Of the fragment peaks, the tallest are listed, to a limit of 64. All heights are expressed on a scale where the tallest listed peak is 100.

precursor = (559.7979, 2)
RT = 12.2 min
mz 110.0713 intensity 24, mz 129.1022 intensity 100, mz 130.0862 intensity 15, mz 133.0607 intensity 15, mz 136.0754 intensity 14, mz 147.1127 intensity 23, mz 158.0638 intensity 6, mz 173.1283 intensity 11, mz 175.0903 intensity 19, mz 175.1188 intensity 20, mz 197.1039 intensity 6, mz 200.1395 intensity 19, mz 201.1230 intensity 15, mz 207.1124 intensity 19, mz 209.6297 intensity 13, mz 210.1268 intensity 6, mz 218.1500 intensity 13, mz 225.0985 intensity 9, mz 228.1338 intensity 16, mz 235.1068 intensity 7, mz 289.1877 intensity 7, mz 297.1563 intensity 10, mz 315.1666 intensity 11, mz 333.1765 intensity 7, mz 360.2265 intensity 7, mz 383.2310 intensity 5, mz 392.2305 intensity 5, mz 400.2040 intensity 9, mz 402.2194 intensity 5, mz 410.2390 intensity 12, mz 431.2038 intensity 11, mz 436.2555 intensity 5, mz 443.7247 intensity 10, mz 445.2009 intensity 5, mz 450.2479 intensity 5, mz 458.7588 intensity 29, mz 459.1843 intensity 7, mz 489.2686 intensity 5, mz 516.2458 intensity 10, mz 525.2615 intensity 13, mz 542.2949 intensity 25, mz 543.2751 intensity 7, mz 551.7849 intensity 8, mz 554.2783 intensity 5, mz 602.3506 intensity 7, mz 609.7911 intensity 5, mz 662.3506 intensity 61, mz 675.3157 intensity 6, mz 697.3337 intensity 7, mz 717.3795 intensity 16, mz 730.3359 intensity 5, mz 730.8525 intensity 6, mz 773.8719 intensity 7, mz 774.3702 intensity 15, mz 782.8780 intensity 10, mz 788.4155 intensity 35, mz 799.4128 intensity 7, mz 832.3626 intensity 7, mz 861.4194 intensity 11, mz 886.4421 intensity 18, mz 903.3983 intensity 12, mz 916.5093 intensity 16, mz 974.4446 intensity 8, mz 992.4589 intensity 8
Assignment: CVKADIEAAAK
Conf.: almost certain, 99%
Modifications: none | Calculated mass: 1117.5801 Da | Precursor mass error: +1.0 ppm | Matched intensity: 40% | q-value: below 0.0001 | Protein match: 2-isopropylmalate synthase (leuA, B2ULC1) | Taxon: Akkermansia muciniphila | Neutral mass: 1117.581 Da
Annotated peaks:
y1-18	129.1022
y1-17	130.0862
y1	147.1127
a2	175.0903
y2-18	200.1395
y2-17	201.1230
y2	218.1500
y3	289.1877
int KAD	315.1666
y4	360.2265
b4	402.2194
y9-17^2+	450.2479
y9^2+	458.7588
y5	489.2686
y6	602.3506
y7	717.3795
y8	788.4155
y9	916.5093
Further peaks fit a co-eluting peptide: AYSHPEFAAK [z=2] - b2 235.1068, y4 436.2555, y6 662.3506, y7 799.4128, b7 832.3626, y8 886.4421, b8 903.3983

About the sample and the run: Taxonomy: Akkermansia muciniphila ATCC BAA-835. Proteins were proteolysed with trypsin. Recorded with HCD fragmentation (instrument: Orbitrap Exploris 480).